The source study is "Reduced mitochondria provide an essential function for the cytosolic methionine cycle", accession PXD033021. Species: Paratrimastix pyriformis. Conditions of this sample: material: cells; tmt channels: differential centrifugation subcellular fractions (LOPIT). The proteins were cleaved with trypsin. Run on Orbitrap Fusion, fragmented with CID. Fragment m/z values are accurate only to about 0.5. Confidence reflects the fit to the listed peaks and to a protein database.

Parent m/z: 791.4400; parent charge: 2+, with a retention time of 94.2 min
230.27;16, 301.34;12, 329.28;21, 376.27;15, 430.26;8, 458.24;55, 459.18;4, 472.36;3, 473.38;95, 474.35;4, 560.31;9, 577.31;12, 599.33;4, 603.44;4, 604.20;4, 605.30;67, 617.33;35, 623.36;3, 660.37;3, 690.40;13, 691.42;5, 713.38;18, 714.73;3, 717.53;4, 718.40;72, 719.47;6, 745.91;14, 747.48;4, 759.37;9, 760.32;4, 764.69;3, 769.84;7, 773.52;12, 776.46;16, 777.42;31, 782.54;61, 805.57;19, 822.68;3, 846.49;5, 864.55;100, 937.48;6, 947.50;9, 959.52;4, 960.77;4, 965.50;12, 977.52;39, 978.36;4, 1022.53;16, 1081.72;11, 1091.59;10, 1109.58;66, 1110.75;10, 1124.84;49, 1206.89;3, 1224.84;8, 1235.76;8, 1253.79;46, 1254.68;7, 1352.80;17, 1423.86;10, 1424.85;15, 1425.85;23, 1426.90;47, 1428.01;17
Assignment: (tmt)-VEFISC(cam)GSPK(tmt)
Confidence: 99%
Close rivals: none close
Molecular formula: C65[13C]8H118N14[15N]2O20S; Calculated monoisotopic mass: 1580.8638 Da; Explained intensity: 76%; Backbone bonds with an ion: 9 of 9; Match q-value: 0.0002; Neutral mass: 1580.865 Da
Annotation:
230.27;16 ?, 301.34;12 a1, 329.28;21 b1, 376.27;15 y1, 430.26;8 a2, 458.24;55 b2, 459.18;4 b2 M+1, 472.36;3 ?, 473.38;95 y2, 474.35;4 y2 M+1, 560.31;9 y3, 577.31;12 a3, 599.33;4 y4-H2O, 603.44;4 ?, 604.20;4 ?, 605.30;67 b3, 617.33;35 y4, 623.36;3 ?, 660.37;3 ?, 690.40;13 a4, 691.42;5 ?, 713.38;18 ?, 714.73;3 ?, 717.53;4 ?, 718.40;72 b4, 719.47;6 b4 M+1, 745.91;14 ?, 747.48;4 ?, 759.37;9 y5-H2O, 760.32;4 ?, 764.69;3 ?, 769.84;7 ?, 773.52;12 ?, 776.46;16 ?, 777.42;31 y5, 782.54;61 prec-H2O^2, 805.57;19 b5, 822.68;3 ?, 846.49;5 y6-H2O, 864.55;100 y6, 937.48;6 a6, 947.50;9 b6-H2O, 959.52;4 y7-H2O, 960.77;4 ?, 965.50;12 b6, 977.52;39 y7, 978.36;4 y7 M+1, 1022.53;16 b7, 1081.72;11 ?, 1091.59;10 b8-H2O, 1109.58;66 b8, 1110.75;10 b8 M+1, 1124.84;49 y8, 1206.89;3 ?, 1224.84;8 ?, 1235.76;8 ?, 1253.79;46 y9, 1254.68;7 y9 M+1, 1352.80;17 ?, 1423.86;10 ?, 1424.85;15 ?, 1425.85;23 ?, 1426.90;47 ?, 1428.01;17 ?